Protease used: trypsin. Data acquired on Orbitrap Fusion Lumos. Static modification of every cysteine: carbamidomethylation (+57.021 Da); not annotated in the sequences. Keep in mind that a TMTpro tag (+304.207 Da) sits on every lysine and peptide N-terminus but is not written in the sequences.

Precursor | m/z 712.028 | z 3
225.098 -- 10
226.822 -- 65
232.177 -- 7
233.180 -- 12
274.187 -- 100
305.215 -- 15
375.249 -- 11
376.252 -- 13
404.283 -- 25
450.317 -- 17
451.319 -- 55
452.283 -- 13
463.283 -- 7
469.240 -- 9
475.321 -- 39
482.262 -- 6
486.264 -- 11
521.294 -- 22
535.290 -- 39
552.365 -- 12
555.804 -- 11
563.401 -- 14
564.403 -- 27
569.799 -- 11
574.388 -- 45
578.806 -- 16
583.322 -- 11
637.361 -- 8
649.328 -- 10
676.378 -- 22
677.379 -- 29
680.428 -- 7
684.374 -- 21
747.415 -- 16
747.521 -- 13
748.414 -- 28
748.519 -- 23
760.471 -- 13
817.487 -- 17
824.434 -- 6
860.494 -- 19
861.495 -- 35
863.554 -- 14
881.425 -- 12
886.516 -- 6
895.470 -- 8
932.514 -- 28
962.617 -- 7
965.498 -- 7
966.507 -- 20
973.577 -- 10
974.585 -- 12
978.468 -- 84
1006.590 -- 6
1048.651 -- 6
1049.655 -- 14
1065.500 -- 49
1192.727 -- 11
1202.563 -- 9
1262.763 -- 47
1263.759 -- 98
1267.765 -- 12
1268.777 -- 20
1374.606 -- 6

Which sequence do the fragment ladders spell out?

The 3+ precursor ion, m/z 712.028, has neutral mass 2133.062 Da.

y series, C-terminal end first, starting from the mass of water plus a proton (19.018):
y2 274.187: +255.169 = a gap consistent with R + V
y4 486.264: +212.077 = a gap consistent with D + P
y5 649.328: +163.064 = Y
y7 881.425: +232.097 = a gap consistent with M + T
y8 978.468: +97.043 = P
y9 1065.500: +87.032 = S
y10 1202.563: +137.063 = H
y12 1374.606: +172.043 = a gap consistent with D + G
Delta (MH+ - last y): 759.46 = an unresolved gap

The b series goes from the N-terminus, and its starting value is a proton (1.007):
b1 404.283: +403.276 = V with the terminal +304.21
b2 475.321: +71.038 = A
b3 574.388: +99.067 = V
b4 760.471: +186.083 = W
b5 817.487: +57.016 = G
b6 932.514: +115.027 = tentatively D

So far the sequence reads VAVWG(115.027 Da)HSP(232.097 Da)Y(212.077 Da)(255.169 Da), with masses in place of the unread parts.

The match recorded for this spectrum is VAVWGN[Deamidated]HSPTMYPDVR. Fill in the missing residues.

The gap of 115.027 is N[Deamidated], calculated 115.027.
The gap of 232.097 is TM, calculated 232.088.
The gap of 212.077 is PD, calculated 212.080.
The gap of 255.169 is VR, calculated 255.170.
Calculated mass 2133.064 Da; observed 2133.062 Da.

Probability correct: 0.99
Assignments: 274.187: y(2)+, 305.215: cleaved tag, 404.283: b(1)+, 469.240: y(4)-NH3+, 475.321: b(2)+, 486.264: y(4)+, 535.290: b(7)++, 569.799: b(8)-H2O++, 574.388: b(3)+, 578.806: b(8)++, 649.328: y(5)+, 760.471: b(4)+, 817.487: b(5)+, 881.425: y(7)+, 932.514: b(6)+, 978.468: y(8)+, 1065.500: y(9)+, 1202.563: y(10)+, 1374.606: y(12)+